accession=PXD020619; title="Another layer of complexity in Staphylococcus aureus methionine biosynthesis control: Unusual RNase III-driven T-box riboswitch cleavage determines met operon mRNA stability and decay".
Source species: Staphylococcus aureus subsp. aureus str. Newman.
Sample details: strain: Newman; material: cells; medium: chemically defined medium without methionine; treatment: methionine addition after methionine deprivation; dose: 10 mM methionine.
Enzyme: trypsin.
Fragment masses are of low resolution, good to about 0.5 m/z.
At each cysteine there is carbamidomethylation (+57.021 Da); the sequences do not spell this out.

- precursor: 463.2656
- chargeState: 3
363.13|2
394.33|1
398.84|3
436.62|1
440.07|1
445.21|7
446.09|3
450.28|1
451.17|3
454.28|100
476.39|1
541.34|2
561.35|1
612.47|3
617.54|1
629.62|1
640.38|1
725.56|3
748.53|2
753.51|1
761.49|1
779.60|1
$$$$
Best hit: RQQQVMQTLKK [90%]
Elemental formula: C58H106N20O17S | Monoisotopic mass: 1386.7766 Da | Mass error: -1.1 ppm | Bonds covered: 0 of 10 | From protein: Regulatory protein MsrR (msrR, Q931S1) | Organism: Staphylococcus aureus | Measured neutral mass: 1386.775 Da | Order not shown by the fragments: R1-K11
Marked peaks: nothing assigned